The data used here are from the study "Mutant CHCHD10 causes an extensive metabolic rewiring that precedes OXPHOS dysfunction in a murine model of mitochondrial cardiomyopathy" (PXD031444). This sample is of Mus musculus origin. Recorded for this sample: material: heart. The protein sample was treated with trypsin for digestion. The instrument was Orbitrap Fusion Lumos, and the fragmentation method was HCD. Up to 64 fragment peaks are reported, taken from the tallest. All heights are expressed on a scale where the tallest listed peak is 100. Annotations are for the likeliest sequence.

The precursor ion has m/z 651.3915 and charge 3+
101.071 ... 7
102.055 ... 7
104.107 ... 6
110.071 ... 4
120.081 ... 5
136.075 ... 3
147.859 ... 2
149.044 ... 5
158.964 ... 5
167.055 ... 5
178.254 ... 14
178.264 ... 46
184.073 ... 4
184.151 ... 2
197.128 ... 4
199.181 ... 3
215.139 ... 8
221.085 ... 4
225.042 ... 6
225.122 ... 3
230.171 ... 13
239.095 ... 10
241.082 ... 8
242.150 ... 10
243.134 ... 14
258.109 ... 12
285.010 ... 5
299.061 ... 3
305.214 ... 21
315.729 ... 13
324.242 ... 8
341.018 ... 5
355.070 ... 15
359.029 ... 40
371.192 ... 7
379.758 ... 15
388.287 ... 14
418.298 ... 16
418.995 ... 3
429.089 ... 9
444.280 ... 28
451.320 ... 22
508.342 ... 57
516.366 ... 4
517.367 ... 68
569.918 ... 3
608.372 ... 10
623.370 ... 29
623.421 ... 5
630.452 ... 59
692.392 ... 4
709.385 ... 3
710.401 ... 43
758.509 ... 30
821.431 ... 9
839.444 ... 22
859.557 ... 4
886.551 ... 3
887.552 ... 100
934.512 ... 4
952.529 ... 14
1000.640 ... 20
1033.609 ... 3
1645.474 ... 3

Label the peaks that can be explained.
451.320	y1
508.342	y2
623.370	y3
710.401	y4
839.444	y5
952.529	y6
418.298	b1
517.367	b2
630.452	b3
758.509	b4
887.552	b5
1000.640	b6
692.392	y4-H2O
821.431	y5-H2O
934.512	y6-H2O
859.557	a5
215.139	internal EI-CO
225.122	internal EI-H2O
242.150	internal LQ
243.134	internal EI
258.109	internal QE
371.192	internal LQE
101.071	imm. Q
102.055	imm. E
305.214	intact tag

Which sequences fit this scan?
[TMTpro]-LVLQEILESDGK[TMTpro]
How sure: 99%

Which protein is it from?
PDZ and LIM domain protein 1 (Pdlim1, O70400), residues 215 to 226.

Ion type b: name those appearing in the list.
b1, b2, b3, b4, b5 and b6.